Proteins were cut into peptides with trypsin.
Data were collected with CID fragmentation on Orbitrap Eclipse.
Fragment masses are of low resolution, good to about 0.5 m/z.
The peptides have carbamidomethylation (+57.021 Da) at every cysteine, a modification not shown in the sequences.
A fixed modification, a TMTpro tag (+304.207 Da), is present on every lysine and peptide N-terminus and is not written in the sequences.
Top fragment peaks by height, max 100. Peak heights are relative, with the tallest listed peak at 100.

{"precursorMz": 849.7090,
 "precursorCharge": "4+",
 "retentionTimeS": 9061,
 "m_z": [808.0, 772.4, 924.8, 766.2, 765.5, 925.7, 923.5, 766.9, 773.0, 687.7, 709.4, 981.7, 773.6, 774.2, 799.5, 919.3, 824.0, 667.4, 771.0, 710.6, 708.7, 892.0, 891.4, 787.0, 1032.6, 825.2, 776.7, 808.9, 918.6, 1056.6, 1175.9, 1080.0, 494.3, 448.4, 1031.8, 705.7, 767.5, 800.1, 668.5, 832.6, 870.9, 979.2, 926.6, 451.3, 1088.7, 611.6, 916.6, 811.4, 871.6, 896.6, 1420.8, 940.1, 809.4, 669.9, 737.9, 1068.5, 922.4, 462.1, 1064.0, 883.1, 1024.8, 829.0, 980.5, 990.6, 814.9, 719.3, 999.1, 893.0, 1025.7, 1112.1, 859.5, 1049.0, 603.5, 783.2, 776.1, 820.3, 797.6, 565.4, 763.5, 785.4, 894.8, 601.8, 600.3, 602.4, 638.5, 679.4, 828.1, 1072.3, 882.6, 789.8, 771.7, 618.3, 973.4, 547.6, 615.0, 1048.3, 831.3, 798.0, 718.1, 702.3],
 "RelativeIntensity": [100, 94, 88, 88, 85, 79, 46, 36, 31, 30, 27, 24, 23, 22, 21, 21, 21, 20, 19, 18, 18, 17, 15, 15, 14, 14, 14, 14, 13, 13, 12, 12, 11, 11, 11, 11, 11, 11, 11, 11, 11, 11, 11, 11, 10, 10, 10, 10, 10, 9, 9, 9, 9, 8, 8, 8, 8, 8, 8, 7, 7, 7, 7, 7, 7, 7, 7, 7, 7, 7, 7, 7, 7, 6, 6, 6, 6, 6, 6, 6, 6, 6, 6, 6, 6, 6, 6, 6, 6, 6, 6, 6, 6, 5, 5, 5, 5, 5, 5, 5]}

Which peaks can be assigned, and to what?
451.3 → y1
565.4 → y2
679.4 → y3
1056.6 → y6
772.4 → y10^2
808.0 → y11^2
924.8 → y13^2
981.7 → y14^2
1088.7 → y16^2
618.3 → b3
719.3 → b4
923.5 → b6
892.0 → b14^2
600.3 → b3-18
765.5 → b12-18^2

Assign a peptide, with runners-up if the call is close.
NQATGFPSLITIFSAPNYLDVYNNK - 99%

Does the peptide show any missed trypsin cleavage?
None were missed.

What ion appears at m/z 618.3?
The ion b3 accounts for m/z 618.3: the first 3 residues (NQA), charge 1+.

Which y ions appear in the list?
y1, y2, y3, y6, y10, y11, y13, y14 and y16.

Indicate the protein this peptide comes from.
Serine/threonine-protein phosphatase 2B catalytic subunit gamma isoform (Ppp3cc, P48455), residues 290 to 314.